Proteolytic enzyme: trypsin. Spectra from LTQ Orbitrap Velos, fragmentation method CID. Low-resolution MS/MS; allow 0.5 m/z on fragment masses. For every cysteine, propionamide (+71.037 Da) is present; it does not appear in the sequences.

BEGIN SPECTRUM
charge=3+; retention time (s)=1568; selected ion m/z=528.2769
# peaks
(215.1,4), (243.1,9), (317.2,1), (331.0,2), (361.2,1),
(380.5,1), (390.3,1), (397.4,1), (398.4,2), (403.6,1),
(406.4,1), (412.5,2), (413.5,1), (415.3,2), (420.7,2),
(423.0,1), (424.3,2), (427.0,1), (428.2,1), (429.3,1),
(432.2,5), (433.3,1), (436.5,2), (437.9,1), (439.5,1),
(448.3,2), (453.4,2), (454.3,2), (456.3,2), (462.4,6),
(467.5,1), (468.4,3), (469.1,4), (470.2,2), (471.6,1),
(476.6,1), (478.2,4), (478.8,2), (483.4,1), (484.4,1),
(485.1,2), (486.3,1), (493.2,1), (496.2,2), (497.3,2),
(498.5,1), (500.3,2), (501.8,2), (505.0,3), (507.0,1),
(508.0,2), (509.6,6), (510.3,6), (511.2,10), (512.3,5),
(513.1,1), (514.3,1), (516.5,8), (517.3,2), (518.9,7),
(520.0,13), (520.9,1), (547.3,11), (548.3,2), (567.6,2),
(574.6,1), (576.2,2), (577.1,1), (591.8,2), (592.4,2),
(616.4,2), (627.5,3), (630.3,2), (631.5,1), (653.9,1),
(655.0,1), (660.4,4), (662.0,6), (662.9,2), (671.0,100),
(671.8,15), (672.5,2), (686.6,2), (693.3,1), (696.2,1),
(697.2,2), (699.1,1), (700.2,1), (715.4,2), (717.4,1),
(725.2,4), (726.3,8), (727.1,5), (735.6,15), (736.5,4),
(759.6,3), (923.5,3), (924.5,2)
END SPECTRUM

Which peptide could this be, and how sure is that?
{"IESASHAQVIDASVR": "99%"}

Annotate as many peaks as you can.
215.1 = a2, 243.1 = b2, 432.2 = y4, 433.3 = y4 isotope, 462.4 = b9++, 518.9 = b10++, 547.3 = y5, 591.8 = y11++, 627.5 = y12++, 660.4 = y6, 671.0 = y13++, 726.3 = y14-H2O++, 735.6 = y14++, 759.6 = y7, 923.5 = b9, 924.5 = b9 isotope

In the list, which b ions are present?
b2, b9 and b10.

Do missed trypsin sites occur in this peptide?
Zero missed sites.

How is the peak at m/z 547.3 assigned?
The peak at m/z 547.3 is the ion y5, which here means the last 5 residues (DASVR), charge 1+.